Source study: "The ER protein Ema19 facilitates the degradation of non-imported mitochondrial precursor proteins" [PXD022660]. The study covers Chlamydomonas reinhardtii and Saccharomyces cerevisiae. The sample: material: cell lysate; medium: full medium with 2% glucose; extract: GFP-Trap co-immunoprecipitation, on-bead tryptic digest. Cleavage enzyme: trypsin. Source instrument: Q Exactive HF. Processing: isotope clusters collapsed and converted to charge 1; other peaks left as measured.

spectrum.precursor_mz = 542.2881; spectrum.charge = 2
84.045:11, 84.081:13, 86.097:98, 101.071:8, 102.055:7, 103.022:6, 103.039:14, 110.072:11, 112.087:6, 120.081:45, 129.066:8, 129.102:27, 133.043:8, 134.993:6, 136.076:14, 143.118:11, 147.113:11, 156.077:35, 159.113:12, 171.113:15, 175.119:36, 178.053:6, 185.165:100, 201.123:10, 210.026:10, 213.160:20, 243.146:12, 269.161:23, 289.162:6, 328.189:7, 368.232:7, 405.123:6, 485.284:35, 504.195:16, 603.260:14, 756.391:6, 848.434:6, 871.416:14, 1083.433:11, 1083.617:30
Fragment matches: 86.097: immonium L/I, 110.072: immonium H, 156.077: y1, 185.165: a2, 213.160: b2, 269.161: y2, 328.189: b3, 368.232: y3, 405.123: int. DSSD, 756.391: y7, 871.416: y8
Suggested sequence: VIDSSDVVIH (0.99)
Monoisotopic mass: 1082.5608 Da
Mass error: +0.8 ppm
Bond coverage: 5 of 9
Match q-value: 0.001
Protein: Nucleolar GTP-binding protein 2 (NOG2, P53742)
Position in protein: 218-227
Organism: Saccharomyces cerevisiae
Neutral mass: 1082.562 Da